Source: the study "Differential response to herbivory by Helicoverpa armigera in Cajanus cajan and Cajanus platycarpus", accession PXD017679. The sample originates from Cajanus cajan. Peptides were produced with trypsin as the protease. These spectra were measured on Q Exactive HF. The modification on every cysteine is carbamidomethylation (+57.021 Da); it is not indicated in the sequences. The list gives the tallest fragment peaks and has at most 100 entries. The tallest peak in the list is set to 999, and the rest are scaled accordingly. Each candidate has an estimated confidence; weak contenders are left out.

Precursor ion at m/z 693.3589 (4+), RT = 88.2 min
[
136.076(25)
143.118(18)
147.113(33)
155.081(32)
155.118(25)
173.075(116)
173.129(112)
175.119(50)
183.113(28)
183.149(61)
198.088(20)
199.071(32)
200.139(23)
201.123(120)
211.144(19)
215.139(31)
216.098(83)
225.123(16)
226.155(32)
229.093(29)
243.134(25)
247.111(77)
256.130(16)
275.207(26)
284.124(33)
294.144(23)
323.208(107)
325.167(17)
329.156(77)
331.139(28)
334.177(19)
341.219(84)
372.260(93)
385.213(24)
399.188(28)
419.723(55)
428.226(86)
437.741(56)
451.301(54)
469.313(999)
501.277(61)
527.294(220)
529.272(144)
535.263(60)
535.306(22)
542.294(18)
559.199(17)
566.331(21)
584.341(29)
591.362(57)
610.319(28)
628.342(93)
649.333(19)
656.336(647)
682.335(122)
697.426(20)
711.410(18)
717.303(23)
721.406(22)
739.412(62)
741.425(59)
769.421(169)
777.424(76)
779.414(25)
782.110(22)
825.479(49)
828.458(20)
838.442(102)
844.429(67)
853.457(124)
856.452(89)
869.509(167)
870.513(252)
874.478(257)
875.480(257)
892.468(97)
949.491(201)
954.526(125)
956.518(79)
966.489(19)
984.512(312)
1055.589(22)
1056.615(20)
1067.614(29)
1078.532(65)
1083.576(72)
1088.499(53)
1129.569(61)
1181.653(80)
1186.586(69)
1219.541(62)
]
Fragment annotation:
y1	147.11
y2	275.21
y3	372.26
y4	469.31
y5	584.34
y6	697.43
y7	825.48
y8	954.53
y9	1067.61
y10	1181.65
y15++	844.43
b3	329.16
b4	428.23
b5	527.29
b6	656.34
b7	769.42
b7++	385.21
b8	856.45
b9	984.51
b10	1083.58
b10++	542.29
y4-H2O	451.30
y5-H2O	566.33
b8-H2O	838.44
b8-H2O++	419.72
a6	628.34
a7	741.43
a8	828.46
a9	956.52
a10	1055.59
LS-CO internal	173.13
LS-H2O internal	183.11
SQ-H2O internal	198.09
LS internal	201.12
EL-CO internal	215.14
SQ internal	216.10
EL-H2O internal	225.12
PK internal	226.16
GNG internal	229.09
EL internal	243.13
PPK internal	323.21
Putative IDs: {"RGDVVELSQVMGNGFNIEQIDPPKK": "99%"}
Modified residues: none; Chemical formula: C120H196N34O39S; Monoisotopic mass: 2769.4120 Da; Precursor mass error: -2.0 ppm; Backbone bonds with an ion: 18 of 24; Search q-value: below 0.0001; From protein: Fruit protein pKIWI502 family (KK1_007795, A0A151U738); Protein's organism: Cajanus cajan; Order not fixed by the main ion series: R1-D3, M11-F15